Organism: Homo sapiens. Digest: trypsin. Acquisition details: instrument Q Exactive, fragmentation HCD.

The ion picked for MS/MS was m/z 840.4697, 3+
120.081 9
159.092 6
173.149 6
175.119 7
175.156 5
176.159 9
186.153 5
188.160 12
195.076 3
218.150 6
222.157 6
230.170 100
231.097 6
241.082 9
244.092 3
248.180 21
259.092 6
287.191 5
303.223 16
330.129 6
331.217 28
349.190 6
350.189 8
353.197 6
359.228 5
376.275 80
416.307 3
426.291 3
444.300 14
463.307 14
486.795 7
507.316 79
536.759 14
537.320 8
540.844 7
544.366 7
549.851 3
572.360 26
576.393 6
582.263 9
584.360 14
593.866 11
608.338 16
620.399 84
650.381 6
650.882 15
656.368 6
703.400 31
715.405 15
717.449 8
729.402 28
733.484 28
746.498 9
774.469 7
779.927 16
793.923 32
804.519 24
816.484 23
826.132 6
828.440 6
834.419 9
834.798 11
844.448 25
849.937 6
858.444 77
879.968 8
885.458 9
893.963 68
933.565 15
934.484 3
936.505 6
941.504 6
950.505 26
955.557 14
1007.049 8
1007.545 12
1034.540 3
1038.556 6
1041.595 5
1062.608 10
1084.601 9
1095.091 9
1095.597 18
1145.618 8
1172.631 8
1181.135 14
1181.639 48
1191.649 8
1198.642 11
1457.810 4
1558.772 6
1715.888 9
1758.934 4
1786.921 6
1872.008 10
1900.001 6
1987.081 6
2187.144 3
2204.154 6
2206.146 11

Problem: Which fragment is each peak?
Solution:
376.28,y1 +K(tmt)
507.32,y2 +M
620.40,y3 +I
733.48,y4 +I
804.52,y5 +A
933.57,y6 +E
1062.61,y7 +E
1191.65,y8 +E
1038.56,y15 2+
1095.09,y16 2+ +L
331.22,b1 +(tmt)-T
444.30,b2 +L
572.36,b3 +Q
703.40,b4 +M
816.48,b5 +L
486.80,b6 2+ +R
608.34,b8 2+ +EN
729.40,b10 2+ +LE
793.92,b11 2+ +E
1715.89,b12 +E
858.44,b12 2+
1786.92,b13 +A
893.96,b13 2+
1900.00,b14 +I
950.51,b14 2+
1007.05,b15 2+ +I
426.29,b2-H2O
955.56,b6-NH3
1084.60,b7-NH3
1198.64,b8-NH3
656.37,b9-NH3 2+
849.94,b12-NH3 2+
885.46,b13-NH3 2+
941.50,b14-H2O 2+
303.22,a1
416.31,a2
544.37,a3
1758.93,a13
1872.01,a14
834.80,prec-NH3 3+
231.10,EE-CO internal
241.08,EE-H2O internal
244.09,EN internal
259.09,EE internal
330.13,EEA internal
230.17,whole tag
1007.55,b15 2+ isotope
1095.60,y16 2+ isotope

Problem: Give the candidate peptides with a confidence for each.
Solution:
- (tmt)-TLQMLRENLEEEAIIMK(tmt) (confidence 99%)

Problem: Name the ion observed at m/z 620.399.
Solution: m/z: 620.399 | Ion: y3 | Description: the last 3 residues (IMK), charge 1+

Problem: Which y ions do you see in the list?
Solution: y1, y2, y3, y4, y5, y6, y7, y8, y15 and y16.

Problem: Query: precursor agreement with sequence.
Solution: From the calculated m/z, 840.4708, an error of -1.3 ppm follows.